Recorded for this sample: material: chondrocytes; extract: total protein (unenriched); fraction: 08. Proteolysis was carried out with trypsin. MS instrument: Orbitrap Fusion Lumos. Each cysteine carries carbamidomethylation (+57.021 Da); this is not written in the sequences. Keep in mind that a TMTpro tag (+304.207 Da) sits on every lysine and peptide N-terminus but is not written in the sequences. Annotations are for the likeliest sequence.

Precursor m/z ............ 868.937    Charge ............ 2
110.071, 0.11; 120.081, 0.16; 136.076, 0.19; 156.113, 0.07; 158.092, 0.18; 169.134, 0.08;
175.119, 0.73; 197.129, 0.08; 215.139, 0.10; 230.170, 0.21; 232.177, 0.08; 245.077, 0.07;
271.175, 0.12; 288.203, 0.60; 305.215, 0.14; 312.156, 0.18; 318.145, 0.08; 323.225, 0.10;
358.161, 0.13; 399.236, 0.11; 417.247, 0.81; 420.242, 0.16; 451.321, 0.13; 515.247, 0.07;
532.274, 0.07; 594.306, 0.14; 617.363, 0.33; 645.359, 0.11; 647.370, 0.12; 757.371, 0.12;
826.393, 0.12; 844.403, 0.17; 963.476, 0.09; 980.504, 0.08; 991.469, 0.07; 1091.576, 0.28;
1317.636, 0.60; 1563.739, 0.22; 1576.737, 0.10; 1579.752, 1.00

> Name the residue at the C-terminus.
Arginine [R].

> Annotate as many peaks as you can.
120.081  immonium F
136.076  immonium Y
158.092  y1-NH3
175.119  y1
197.129  int(TL-H2O)
215.139  int(TL)
245.077  int(DE)
271.175  y2-NH3
288.203  y2
305.215  whole tag
358.161  int(LDE)
399.236  y3-H2O
417.247  y3
420.242  b1
515.247  y4-NH3
532.274  y4
594.306  b3
645.359  y5
757.371  b4
826.393  b5-H2O
844.403  b5
963.476  y8-NH3
980.504  y8
991.469  b6
1317.636  y11

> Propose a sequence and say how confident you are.
* DSSYSFTLDELR, 0.99

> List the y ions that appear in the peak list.
y1, y2, y3, y4, y5, y8 and y11.

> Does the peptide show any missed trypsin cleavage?
Zero.

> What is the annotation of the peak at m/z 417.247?
It is y3 at m/z 417.247: the last 3 residues (ELR), charge 1+.